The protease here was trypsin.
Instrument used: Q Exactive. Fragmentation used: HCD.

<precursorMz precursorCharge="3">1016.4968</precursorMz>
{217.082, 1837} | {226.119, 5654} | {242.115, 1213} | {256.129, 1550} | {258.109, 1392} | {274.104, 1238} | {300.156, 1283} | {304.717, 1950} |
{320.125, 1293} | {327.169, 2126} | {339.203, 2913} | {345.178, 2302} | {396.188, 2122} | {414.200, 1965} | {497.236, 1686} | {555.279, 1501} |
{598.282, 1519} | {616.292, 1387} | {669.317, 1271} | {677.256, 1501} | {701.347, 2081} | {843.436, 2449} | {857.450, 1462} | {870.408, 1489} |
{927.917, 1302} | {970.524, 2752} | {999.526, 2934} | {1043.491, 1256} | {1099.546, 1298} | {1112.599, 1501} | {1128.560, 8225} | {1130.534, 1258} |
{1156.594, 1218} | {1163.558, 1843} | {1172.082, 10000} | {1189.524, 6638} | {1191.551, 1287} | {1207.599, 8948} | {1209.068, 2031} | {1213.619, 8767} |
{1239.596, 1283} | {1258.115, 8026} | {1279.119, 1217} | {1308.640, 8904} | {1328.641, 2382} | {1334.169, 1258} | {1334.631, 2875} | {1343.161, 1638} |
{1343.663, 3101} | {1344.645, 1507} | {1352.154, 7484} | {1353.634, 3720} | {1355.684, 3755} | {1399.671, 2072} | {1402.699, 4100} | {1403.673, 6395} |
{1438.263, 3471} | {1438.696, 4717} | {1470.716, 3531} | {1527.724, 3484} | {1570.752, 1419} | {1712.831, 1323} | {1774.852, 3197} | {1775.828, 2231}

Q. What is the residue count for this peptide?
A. 31 residues.

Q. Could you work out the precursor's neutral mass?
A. 3046.469 Da, i.e. (m/z − 1.00728) × 3.

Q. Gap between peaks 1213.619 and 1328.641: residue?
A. The distance between the peaks is 115.022, which fits the residue mass of aspartate (D), 115.027.

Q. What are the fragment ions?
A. 701.347 (y7), 857.450 (y8), 970.524 (y9), 1156.594 (y11), 1213.619 (y12), 1328.641 (y13), 1570.752 (y16), 1774.852 (y18), 1128.560 (y22^2+), 1172.082 (y23^2+), 1207.599 (y24^2+), 1258.115 (y25^2+), 1308.640 (y26^2+), 1352.154 (y27^2+), 1402.699 (y28^2+), 345.178 (b4), 1279.119 (b26^2+), 1343.161 (b27^2+), 258.109 (y3-H2O), 1438.696 (y14-H2O), 1163.558 (y23-NH3^2+), 1343.663 (y27-NH3^2+), 226.119 (b3-H2O), 327.169 (b4-H2O), 414.200 (b5-H2O), 616.292 (b7-H2O), 1334.169 (b27-H2O^2+), 1334.631 (b27-NH3^2+), 1470.716 (b30-H2O^2+), 217.082 (int. SE), 256.129 (int. ASP), 274.104 (int. SEG), 300.156 (int. GEL), 320.125 (int. DGF), 339.203 (int. PLQ), 555.279 (int. PLQSE)

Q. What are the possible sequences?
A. ATATSTTASPLRDGFGGQDGGELRPLQSEGA
How sure: 99%
Alternatives: none found

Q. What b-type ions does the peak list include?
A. b4, b26 and b27.

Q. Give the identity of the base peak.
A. m/z: 1172.082 | Ion: y23^2+ | Description: the last 23 residues (SPLRDGFGGQDGGELRPLQSEGA), charge 2+